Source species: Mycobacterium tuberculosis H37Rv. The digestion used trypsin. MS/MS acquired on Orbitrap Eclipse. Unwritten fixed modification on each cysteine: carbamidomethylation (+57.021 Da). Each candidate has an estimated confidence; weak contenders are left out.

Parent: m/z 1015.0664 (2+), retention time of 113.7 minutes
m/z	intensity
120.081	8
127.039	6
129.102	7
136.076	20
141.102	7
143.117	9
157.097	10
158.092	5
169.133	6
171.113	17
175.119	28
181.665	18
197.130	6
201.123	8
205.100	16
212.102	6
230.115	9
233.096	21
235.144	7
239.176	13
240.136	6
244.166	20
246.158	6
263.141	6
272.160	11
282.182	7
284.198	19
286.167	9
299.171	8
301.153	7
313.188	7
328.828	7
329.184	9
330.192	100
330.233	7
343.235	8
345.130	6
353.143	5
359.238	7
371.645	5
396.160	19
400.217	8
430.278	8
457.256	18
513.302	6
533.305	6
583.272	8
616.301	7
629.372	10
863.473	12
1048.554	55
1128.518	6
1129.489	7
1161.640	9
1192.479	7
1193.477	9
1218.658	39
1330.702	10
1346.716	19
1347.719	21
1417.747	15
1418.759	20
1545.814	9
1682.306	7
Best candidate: VAIVTGAAQGIGQAYAQALAR (confidence 99%)
PTMs: none; Calculated monoisotopic mass: 2028.1116 Da; Error: +3.3 ppm; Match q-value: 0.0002; From protein: Uncharacterized oxidoreductase Rv0769 (Rv0769, P9WGQ9)
Fragment matches:
* 1048.554 = y10
* 1218.658 = y12
* 175.119 = y1
* 1347.719 = y13 isotope
* 136.076 = immonium Y
* 1418.759 = y14 isotope
* 1346.716 = y13
* 284.198 = b3
* 171.113 = b2
* 1417.747 = y14
* 863.473 = y8
* 629.372 = y6
* 329.184 = int. VTGA
* 230.115 = int. TGA
* 1161.640 = y11
* 143.117 = a2
* 1545.814 = y16
* 299.171 = int. QGI
* 430.278 = y4
* 301.153 = int. TGAA
* 359.238 = y3
* 313.188 = int. QAL
* 246.158 = y2
* 212.102 = int. TGA-18
* 158.092 = y1-17